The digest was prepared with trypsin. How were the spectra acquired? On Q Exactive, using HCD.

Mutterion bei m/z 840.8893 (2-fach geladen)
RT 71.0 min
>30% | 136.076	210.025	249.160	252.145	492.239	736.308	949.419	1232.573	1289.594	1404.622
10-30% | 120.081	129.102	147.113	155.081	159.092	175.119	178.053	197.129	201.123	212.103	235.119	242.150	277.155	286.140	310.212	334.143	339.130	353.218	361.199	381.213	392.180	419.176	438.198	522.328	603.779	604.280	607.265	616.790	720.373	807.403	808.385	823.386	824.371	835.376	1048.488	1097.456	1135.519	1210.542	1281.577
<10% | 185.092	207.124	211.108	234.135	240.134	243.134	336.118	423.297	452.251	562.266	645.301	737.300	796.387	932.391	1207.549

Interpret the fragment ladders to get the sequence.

The precursor has m/z 840.8893 and charge 2+, which gives a neutral mass of 1679.764 Da.

From a start of water plus a proton (19.018), the y ions read from the C-terminal end:
y1 175.119: +156.101 = R
y2 361.199: +186.080 = W
y3 492.239: +131.040 = M
y4 607.265: +115.026 = D
y5 736.308: +129.043 = E
y6 835.376: +99.068 = V
y7 949.419: +114.043 = N
y8 1048.488: +99.069 = V
y9 1135.519: +87.031 = S
y10 1232.573: +97.054 = P
y11 1289.594: +57.021 = G
y12 1404.622: +115.028 = D
Beyond the last y ion, up to the whole peptide (MH+): 276.15 = a gap consistent with L/I + Y

Reading the b ions from the N-terminus, with a proton (1.007) as the start:
b2 277.155: +276.148 = a gap consistent with L/I + Y
b3 392.180: +115.025 = D

That gives [276.148]DGPSVNVEDMWR; these steps do not settle the rest.

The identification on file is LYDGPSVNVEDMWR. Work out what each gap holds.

276.148: LY, 276.147 by calculation
The whole peptide comes to 1679.761 Da, against 1679.764 measured.

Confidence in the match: 0.99
Ion assignments: y1 (175.119); y2 (361.199); y3 (492.239); y4 (607.265); y5 (736.308); y6 (835.376); y7 (949.419); y8 (1048.488); y9 (1135.519); y10 (1232.573); y10^2+ (616.790); y11 (1289.594); y11^2+ (645.301); y12 (1404.622); b2 (277.155); b3 (392.180); y7-17 (932.391); a2 (249.160); internal-GP (155.081); internal-PS (185.092); internal-YDG (336.118); Y immonium (136.076); W immonium (159.092)